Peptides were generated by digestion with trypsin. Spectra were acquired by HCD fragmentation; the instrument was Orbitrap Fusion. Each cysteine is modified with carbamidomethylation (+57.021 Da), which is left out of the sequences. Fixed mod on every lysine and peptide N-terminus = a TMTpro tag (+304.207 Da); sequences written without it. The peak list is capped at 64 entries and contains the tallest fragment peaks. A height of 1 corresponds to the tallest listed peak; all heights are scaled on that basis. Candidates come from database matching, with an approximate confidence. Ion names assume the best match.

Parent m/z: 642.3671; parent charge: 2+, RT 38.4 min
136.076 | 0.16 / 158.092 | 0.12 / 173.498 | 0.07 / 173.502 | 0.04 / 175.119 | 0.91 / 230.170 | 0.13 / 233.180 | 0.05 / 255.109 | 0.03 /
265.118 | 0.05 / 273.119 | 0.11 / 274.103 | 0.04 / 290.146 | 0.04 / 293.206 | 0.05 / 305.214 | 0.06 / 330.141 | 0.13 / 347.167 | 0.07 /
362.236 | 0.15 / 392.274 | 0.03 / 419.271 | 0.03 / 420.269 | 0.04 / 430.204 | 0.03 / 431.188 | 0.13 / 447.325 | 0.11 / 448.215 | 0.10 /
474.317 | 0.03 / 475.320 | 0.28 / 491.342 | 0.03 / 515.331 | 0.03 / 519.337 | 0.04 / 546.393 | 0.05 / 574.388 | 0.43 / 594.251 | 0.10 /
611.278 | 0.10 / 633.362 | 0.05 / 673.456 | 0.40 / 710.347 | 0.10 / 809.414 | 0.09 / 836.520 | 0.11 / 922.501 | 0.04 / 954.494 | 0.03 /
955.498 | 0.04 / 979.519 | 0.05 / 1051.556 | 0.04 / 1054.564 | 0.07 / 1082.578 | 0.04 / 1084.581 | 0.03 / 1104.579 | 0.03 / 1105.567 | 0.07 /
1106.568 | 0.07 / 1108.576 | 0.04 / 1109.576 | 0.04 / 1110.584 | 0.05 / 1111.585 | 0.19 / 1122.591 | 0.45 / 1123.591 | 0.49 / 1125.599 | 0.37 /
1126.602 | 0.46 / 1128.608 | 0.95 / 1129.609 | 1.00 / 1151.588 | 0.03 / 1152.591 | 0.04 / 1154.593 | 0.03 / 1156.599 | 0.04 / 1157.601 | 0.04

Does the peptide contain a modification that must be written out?
No, there is none to report.

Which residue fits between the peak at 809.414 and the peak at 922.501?
The spacing of 113.087 matches leucine or isoleucine (L/I), whose residue mass is 113.084.

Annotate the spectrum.
175.12	y1 +R
290.15	y2 +D
347.17	y3 +G
448.22	y4 +T
611.28	y5 +Y
710.35	y6 +V
809.41	y7 +V
922.50	y8 +I
362.24	b1 +G
475.32	b2 +I
574.39	b3 +V
673.46	b4 +V
836.52	b5 +Y
158.09	y1-NH3
273.12	y2-NH3
330.14	y3-NH3
430.20	y4-H2O
431.19	y4-NH3
594.25	y5-NH3
447.33	a2
546.39	a3
633.36	precursor-H2O++
265.12	internal YT
274.10	internal TGD
136.08	immonium Y
305.21	whole tag

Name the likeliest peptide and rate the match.
1) GIVVYTGDR (99%)

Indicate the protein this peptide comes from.
Sodium/potassium-transporting ATPase subunit alpha-1 (Atp1a1, P06685), residues 256 to 264.

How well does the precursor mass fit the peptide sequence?
The mass error is -0.7 ppm, as the calculated m/z is 642.3676.

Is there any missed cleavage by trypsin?
None were missed.